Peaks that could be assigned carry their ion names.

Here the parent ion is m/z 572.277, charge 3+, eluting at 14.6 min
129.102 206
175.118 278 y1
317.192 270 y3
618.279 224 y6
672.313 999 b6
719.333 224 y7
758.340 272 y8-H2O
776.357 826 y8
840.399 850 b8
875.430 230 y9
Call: TMRPADPAVGTADDAAR, probability 90%
Modifications: none
Elemental formula: C69H115N23O26S
Intensity explained: 95%
Bonds covered: 7 of 16
Stretches of unproven order: T1-D6, P7-A8, A12-D14

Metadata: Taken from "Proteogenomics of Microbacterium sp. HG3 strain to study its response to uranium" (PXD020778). Sampled organism(s): Microbacterium sp. Sample details: strain: HG3. Digestion: trypsin. The experiment used Q Exactive HF as its mass spectrometer.